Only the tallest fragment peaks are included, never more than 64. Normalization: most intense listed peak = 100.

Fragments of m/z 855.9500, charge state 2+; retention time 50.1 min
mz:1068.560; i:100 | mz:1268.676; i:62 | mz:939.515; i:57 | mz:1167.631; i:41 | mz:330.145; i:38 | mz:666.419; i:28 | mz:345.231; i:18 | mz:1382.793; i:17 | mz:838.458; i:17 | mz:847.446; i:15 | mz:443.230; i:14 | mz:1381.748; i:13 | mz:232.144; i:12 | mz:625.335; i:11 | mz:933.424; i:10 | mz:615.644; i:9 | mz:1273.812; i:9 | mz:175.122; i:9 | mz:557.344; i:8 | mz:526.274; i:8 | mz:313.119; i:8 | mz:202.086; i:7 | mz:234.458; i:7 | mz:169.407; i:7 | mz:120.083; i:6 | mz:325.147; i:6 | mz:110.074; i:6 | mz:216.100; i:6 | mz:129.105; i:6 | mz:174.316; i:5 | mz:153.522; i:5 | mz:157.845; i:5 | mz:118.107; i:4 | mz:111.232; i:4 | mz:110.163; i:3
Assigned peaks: y1 = 175.12; y2 = 232.14; y3 = 345.23; y6 = 666.42; y8 = 838.46; y9 = 939.52; y10 = 1068.56; y11 = 1167.63; y12 = 1268.68; y13 = 1381.75; b2 = 202.09; b3 = 330.15; b4 = 443.23; b3-NH3 = 313.12; b5-H2O = 526.27; b6-H2O = 625.34; precursor-NH3++ = 847.45; internal-SQ = 216.10; immonium H = 110.07
Peptide call: NSQLTVETGDAHIIGR - 99%
PTMs: none | Chemical formula: C71H119N23O26 | Calculated monoisotopic mass: 1709.8697 Da | Matched intensity: 81% | Bonds covered: 11 of 15 | From protein: Repressor of RNA polymerase III transcription MAF1 homolog (MAF1, Q9H063) | Residues: 13-28

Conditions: Source species: Homo sapiens. Dissociation method: HCD.